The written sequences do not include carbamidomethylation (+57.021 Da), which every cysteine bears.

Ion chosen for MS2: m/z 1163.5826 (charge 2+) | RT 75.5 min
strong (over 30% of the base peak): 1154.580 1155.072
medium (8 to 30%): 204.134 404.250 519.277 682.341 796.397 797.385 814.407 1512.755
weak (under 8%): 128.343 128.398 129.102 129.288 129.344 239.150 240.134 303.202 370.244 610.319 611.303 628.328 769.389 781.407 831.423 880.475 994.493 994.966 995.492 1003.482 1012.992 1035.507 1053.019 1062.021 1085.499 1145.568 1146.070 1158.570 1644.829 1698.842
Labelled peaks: 204.134 [y2], 303.202 [y3], 404.250 [y4], 519.277 [y5], 682.341 [y6], 781.407 [y7], 880.475 [y8], 1158.570 [y10], 1512.755 [y13], 1698.842 [y14], 1035.507 [y17^2], 370.244 [b3], 628.328 [b5], 814.407 [b6], 1644.829 [b13], 1062.021 [b17^2], 129.102 [y1-H2O], 239.150 [b2-H2O], 240.134 [b2-NH3], 610.319 [b5-H2O], 611.303 [b5-NH3], 796.397 [b6-H2O], 797.385 [b6-NH3], 1003.482 [b16-H2O^2], 1053.019 [b17-H2O^2], 1154.580 [prec-H2O^2], 1155.072 [prec-NH3^2]
Ranking:
* QKLEEWPEKYDVVYDTVGK: 99%
Modified residues: none | Formula: C107H160N24O34 | Intensity explained: 86%

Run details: This one is from Marchantia polymorpha. Sample conditions: run type: fraction series; material: thallus with rhizoids; pooled conditions: Tak-1, Tak-2, Mpfer-1, Mpmri-1; extract: strong cation exchange fractionation; fraction: SCX fraction 8. Enzyme: trypsin. MS2 spectra: HCD, acquired on Q Exactive Plus.